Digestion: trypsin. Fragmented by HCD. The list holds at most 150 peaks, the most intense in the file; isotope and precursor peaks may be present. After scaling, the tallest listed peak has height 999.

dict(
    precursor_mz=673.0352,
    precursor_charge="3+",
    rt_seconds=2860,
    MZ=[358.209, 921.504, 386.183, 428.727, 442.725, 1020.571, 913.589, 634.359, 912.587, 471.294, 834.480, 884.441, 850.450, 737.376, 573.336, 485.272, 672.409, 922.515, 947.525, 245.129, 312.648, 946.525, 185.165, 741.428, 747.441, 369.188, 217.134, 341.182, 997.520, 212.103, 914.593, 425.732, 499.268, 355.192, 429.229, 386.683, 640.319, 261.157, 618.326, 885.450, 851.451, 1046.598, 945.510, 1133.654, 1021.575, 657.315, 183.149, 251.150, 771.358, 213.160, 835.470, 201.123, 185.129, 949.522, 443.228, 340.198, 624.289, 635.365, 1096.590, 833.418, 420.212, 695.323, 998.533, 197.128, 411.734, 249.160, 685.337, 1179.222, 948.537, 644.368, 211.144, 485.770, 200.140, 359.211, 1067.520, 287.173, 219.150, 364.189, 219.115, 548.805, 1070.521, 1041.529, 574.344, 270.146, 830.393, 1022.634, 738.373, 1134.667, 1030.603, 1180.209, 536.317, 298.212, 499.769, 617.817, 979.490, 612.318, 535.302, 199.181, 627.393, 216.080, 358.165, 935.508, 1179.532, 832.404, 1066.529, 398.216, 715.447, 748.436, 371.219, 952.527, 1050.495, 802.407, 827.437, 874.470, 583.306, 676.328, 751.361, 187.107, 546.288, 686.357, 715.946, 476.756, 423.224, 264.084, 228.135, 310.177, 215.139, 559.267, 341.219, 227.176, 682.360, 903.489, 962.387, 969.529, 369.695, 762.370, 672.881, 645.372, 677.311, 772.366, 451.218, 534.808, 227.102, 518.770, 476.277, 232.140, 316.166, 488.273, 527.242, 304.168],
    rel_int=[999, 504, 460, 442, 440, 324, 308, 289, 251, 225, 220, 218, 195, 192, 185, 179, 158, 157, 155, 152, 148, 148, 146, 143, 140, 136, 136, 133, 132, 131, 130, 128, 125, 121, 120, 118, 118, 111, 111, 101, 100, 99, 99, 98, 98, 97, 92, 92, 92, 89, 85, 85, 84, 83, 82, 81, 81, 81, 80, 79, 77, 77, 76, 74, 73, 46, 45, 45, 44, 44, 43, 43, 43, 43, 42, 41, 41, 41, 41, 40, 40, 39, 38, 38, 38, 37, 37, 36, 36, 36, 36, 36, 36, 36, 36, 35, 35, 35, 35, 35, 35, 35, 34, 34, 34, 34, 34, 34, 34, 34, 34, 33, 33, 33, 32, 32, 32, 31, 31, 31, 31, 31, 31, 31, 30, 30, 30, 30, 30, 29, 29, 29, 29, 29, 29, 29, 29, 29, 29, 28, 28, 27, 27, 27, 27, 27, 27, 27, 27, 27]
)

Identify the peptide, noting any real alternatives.
FPAFGHNLLVSSLYLPNK, probability 99%

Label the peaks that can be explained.
y3 at 358.21, y8 at 921.50, b7^2+ at 386.18, b8^2+ at 442.73, y9 at 1020.57, y5 at 634.36, y4 at 471.29, y7 at 834.48, b8 at 884.44, y8 iso1 at 922.52, b2 at 245.13, internal LV-CO at 185.17, y6 at 747.44, a2 at 217.13, y3-NH3 at 341.18, b9 at 997.52, internal PN at 212.10, b9^2+ at 499.27, b7^2+ iso1 at 386.68, y2 at 261.16, b8 iso1 at 885.45, y10 at 1133.65, y9 iso1 at 1021.58, b6 at 657.32, internal LP-CO at 183.15, b7 at 771.36, internal LV at 213.16, internal SL at 201.12, b8^2+ iso1 at 443.23, y3-H2O at 340.20, internal PAFGHN at 624.29, y5 iso1 at 635.37, b10 at 1096.59, internal LP at 211.14, internal NL-CO at 200.14, y3 iso1 at 359.21, internal SLY at 364.19, internal AF at 219.12, b10^2+ at 548.81, y10 iso1 at 1134.67, b9^2+ iso1 at 499.77, internal LL-CO at 199.18, y17^2+ at 935.51, b11-H2O^2+ at 583.31, internal VS at 187.11, internal NL at 228.14, internal NLL at 341.22, internal LL at 227.18, y8-H2O at 903.49, a9 at 969.53, b7 iso1 at 772.37, internal SSLY at 451.22, b3 at 316.17

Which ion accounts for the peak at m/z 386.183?
That's b7^2+ at m/z 386.183, in other words the first 7 residues (FPAFGHN), charge 2+.

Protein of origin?
Kelch-like protein 42 (KLHL42, Q9P2K6), residues 485 to 502.

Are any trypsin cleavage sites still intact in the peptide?
Count: 0.

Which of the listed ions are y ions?
y2, y3, y4, y5, y6, y7, y8, y9, y10 and y17.